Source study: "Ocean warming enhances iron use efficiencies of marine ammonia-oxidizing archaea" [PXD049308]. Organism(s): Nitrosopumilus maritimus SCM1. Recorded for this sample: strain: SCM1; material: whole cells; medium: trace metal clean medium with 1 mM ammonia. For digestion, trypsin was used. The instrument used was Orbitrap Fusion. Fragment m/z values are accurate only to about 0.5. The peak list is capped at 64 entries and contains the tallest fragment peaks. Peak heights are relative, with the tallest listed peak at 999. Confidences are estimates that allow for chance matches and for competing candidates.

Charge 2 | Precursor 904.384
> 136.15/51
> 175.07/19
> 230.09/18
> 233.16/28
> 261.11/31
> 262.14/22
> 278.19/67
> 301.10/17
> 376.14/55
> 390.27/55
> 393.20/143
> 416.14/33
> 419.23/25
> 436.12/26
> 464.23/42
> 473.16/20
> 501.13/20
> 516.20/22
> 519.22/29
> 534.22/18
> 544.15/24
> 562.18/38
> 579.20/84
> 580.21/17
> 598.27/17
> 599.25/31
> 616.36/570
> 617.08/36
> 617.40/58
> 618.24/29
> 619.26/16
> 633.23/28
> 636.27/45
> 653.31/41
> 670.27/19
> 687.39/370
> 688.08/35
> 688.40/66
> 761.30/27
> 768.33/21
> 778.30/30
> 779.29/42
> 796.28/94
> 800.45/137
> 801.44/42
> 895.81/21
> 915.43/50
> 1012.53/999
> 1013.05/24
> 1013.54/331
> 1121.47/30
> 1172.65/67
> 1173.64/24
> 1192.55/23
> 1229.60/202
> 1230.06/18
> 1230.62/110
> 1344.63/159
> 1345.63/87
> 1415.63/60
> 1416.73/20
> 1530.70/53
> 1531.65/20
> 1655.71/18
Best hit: YNDADGC(cam)PDIAPEQSR
Estimated confidence: 99%
Not ruled out: n/a
Calculated mass: 1806.7479 Da; Matched intensity: 76%; Protein: AAA ATPase containing von Willebrand factor type A (VWA) domain (Nmar_1528, A9A4X0); Protein positions: 741-756; Organism: Nitrosopumilus maritimus; Precursor neutral mass: 1806.753 Da; Order not shown by the fragments: Y1-N2, Q14-S15
Fragment ions: 175.07 (y1 +R), 390.27 (y3 +QS), 519.22 (y4 +E), 616.36 (y5 +P), 687.39 (y6 +A), 800.45 (y7 +I), 915.43 (y8 +D), 1012.53 (y9 +P), 1172.65 (y10 +C(cam)), 1229.60 (y11 +G), 1344.63 (y12 +D), 1415.63 (y13 +A), 1530.70 (y14 +D), 278.19 (b2 +YN), 393.20 (b3 +D), 464.23 (b4 +A), 579.20 (b5 +D), 636.27 (b6 +G), 796.28 (b7 +C(cam)), 1121.47 (b10 +PDI), 1192.55 (b11 +A), 599.25 (y5-NH3), 261.11 (b2-NH3), 376.14 (b3-NH3), 562.18 (b5-NH3), 778.30 (b7-H2O), 779.29 (b7-NH3), 768.33 (a7), 580.21 (b5 13C), 801.44 (y7 13C), 1173.64 (y10 13C), 1345.63 (y12 13C), 1416.73 (y13 13C), 1531.65 (y14 13C)